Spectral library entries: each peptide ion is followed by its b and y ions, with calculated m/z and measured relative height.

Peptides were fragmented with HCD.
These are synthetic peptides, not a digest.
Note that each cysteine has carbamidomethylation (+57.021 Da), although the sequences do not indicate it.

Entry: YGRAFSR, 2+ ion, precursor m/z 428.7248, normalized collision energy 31
175.119 78 y1
221.092 21 b2
262.151 16 y2
318.682 12 y5(2+)
341.669 2 b6(2+)
347.193 22 y6(2+)
377.193 28 b3
409.219 32 y3
448.230 11 b4
480.257 100 y4
595.299 31 b5
682.331 35 b6
693.379 2 y6

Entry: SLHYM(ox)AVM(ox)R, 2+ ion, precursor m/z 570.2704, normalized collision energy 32
175.119 11 y1
201.123 6 b2
322.154 3 y2
338.182 77 b3
401.683 2 y6(2+)
421.223 4 y3
470.212 100 y7(2+)
492.260 11 y4
501.246 12 b4
526.754 6 y8(2+)
639.295 17 y5
648.281 5 b5
719.318 5 b6
802.359 44 y6
818.387 5 b7
939.418 8 y7
965.422 1 b8

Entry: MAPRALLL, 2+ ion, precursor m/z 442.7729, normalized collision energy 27
132.102 27 y1
203.085 20 b2
245.186 11 y2
264.142 1 b5(2+)
320.684 4 b6(2+)
341.734 12 y6(2+)
377.226 1 b7(2+)
456.239 2 b4
527.276 3 b5
585.408 2 y5
640.360 36 b6
682.461 100 y6
753.444 32 b7

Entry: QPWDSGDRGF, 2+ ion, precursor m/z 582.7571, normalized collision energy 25
166.086 8 y1
223.108 12 y2
226.119 2 b2
377.162 1 y7(2+)
379.209 13 y3
412.198 3 b3
470.201 43 y8(2+)
494.236 13 y4
500.218 6 b9(2+)
518.728 15 y9(2+)
551.257 80 y5
638.289 100 y6
753.316 75 y7
939.396 44 y8
1036.448 2 y9

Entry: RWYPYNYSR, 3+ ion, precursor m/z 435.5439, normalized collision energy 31
175.119 14 y1
262.151 10 y2
343.188 4 b2
425.214 16 y3
506.251 100 b3
522.240 13 b7(2+)
539.257 50 y4
603.304 1 b4
702.321 11 y5
766.367 6 b5
799.373 5 y6
880.410 3 b6

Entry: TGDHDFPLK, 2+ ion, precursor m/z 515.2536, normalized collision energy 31
147.113 100 y1
159.076 27 b2
260.197 20 y2
357.250 35 y3
378.706 41 y6(2+)
385.659 21 b7(2+)
411.162 16 b4
436.219 26 y7(2+)
464.730 43 y8(2+)
504.318 21 y4
526.189 39 b5
619.345 28 y5
673.258 79 b6
770.310 12 b7
883.394 34 b8

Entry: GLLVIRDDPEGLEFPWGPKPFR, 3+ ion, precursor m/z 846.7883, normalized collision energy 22
175.119 5 y1
284.197 4 b3
351.208 3 y6(2+)
383.265 3 b4
419.240 11 y3
492.774 35 y8(2+)
566.309 37 y9(2+)
583.314 4 b11(2+)
630.830 5 y10(2+)
639.856 8 b12(2+)
644.388 7 y5
701.409 7 y6
704.378 19 b13(2+)
715.883 8 y12(2+)
777.912 9 b14(2+)
826.438 5 b15(2+)
828.930 100 y14(2+)
882.504 51 b8
947.989 4 b17(2+)
984.541 32 y8
1078.550 4 y18(2+)
1108.600 3 b10
1131.610 6 y9
1165.621 5 b11
1407.748 11 b13

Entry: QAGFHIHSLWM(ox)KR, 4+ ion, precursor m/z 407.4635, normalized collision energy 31
175.119 100 y1
200.103 10 b2
303.214 39 y2
318.668 16 y4(2+)
325.173 6 y7(3+)
362.867 4 y8(3+)
375.210 6 y5(2+)
408.554 28 y9(3+)
418.726 20 y6(2+)
450.249 35 y3
457.577 9 y10(3+)
476.584 36 y11(3+)
487.255 56 y7(2+)
500.263 18 y12(3+)
543.797 19 y8(2+)
612.327 16 y9(2+)
636.329 60 y4
749.413 14 y5
836.445 15 y6
973.504 8 y7

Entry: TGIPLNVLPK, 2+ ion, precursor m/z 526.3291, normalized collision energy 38
147.113 14 y1
159.076 45 b2
244.166 100 y2
272.160 11 b3
357.250 26 y3
369.213 1 b4
390.753 63 y7(2+)
456.318 8 y4
570.361 38 y5
683.445 32 y6
780.498 91 y7
893.582 1 y8
950.603 1 y9